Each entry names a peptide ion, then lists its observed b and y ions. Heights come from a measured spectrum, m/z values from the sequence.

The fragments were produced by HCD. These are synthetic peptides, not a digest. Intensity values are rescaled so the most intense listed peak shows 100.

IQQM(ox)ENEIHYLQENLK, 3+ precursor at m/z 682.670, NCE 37
147.113 82 y1
242.150 100 b2
260.197 47 y2
370.208 13 b3
374.240 53 y3
503.282 40 y4
517.244 2 b4
522.777 53 y8²⁺
579.319 8 y9²⁺
631.341 43 y5
643.841 2 y10²⁺
651.793 3 b10²⁺
700.862 14 y11²⁺
744.425 80 y6
765.383 12 y12²⁺
838.901 4 y13²⁺
907.488 94 y7
1044.547 79 y8
1139.515 3 b9
1157.631 10 y9
1286.674 9 y10
1400.717 6 y11

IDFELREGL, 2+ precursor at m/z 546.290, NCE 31
132.102 13 y1
189.123 3 y2
229.118 33 b2
318.166 1 y3
376.187 5 b3
432.235 6 y7²⁺
474.267 17 y4
505.229 2 b4
587.351 54 y5
716.394 46 y6
863.462 100 y7
960.479 11 b8
978.489 90 y8

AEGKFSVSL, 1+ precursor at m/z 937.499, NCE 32
201.087 18 b2
219.134 10 y2
258.108 10 b3
386.203 29 b4
533.272 100 b5
552.303 11 y5
620.304 59 b6
719.372 60 b7
737.419 18 y7

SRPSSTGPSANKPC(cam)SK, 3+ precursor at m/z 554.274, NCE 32
147.113 5 y1
234.145 10 y2
244.140 14 b2
310.165 2 y5²⁺
337.167 7 b7²⁺
367.187 5 y6²⁺
385.693 7 b8²⁺
394.175 7 y3
402.705 7 y7²⁺
428.225 5 b4
429.209 7 b9²⁺
446.221 2 y8²⁺
491.228 76 y4
494.748 40 y9²⁺
515.257 12 b5
523.258 19 y10²⁺
616.305 21 b6
617.298 7 y12²⁺
619.323 14 y5
673.326 100 b7
709.341 14 y14²⁺
714.338 2 b14²⁺
733.366 29 y6
757.854 5 b15²⁺
804.403 21 y7
857.411 12 b9
891.435 31 y8
928.448 10 b10
988.488 10 y9
1042.491 10 b11
1045.510 2 y10